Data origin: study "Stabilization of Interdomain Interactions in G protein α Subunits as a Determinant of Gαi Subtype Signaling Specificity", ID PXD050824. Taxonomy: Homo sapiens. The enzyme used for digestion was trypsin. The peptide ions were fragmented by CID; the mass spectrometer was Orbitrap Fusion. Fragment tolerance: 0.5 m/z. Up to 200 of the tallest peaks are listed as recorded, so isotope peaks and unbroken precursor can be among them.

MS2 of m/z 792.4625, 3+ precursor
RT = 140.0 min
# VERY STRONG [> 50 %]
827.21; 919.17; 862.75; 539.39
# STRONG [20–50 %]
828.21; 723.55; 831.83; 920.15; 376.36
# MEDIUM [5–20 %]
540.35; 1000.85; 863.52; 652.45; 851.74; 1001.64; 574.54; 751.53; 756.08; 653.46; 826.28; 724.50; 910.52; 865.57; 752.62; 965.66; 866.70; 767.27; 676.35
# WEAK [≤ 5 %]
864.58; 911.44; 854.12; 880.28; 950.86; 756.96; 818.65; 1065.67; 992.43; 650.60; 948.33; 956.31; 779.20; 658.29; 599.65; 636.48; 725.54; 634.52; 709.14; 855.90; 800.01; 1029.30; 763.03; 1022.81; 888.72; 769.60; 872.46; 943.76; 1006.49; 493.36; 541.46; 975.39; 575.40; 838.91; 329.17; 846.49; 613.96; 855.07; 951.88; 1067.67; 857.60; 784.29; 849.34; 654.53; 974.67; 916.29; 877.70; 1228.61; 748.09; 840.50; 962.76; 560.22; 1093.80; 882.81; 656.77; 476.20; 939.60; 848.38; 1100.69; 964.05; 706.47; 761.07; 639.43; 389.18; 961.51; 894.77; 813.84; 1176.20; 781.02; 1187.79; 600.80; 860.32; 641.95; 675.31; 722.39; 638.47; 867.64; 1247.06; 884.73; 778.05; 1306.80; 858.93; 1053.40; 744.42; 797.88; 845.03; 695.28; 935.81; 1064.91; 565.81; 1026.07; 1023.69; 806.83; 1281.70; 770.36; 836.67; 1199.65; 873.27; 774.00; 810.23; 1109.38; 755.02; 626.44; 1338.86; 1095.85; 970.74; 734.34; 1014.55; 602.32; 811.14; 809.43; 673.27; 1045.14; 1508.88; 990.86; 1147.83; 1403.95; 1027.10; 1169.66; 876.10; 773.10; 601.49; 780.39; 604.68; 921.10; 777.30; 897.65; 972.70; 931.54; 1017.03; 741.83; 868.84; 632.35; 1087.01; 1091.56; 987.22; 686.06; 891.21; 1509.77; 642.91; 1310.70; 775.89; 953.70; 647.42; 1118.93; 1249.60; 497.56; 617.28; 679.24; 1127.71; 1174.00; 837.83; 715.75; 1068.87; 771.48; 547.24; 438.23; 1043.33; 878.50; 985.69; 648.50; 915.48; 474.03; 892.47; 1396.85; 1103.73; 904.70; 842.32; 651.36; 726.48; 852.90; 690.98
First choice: (+229.16)-VPIVINPNAYDNLAIYK(+229.16)
Confidence: 99%
Next best: nothing close
Modified residues: a TMT 6/10/11-plex tag on the N-terminus and a TMT 6/10/11-plex tag on K17
Chemical formula: C106[13C]8H181N23[15N]2O29
Monoisotopic mass: 2374.3666 Da
Mass error: -0.4 ppm
Cleavages seen: 9 of 16
Protein match: Inactive tyrosine-protein kinase PEAK1 (PEAK1, Q9H792)
Protein positions: 626-642
Species: Homo sapiens
Order taken from the database: P2-I5, N8-A9, D11-L13, I15-Y16
Explained peaks: b1 at 329.17, y1 at 376.36, y2 or b3 at 539.39, b9 2+ at 574.54, y3 at 652.45, y3 M+1 at 653.46, y4 or a5 at 723.55, b5 at 751.53, y11 2+ at 756.08, b13 2+ at 827.21, b14 2+ at 862.75, b6 at 865.57, y14 2+ or b15 2+ at 919.17, b7 at 962.76, b16 2+ at 1000.85, y7 at 1065.67, y8 at 1228.61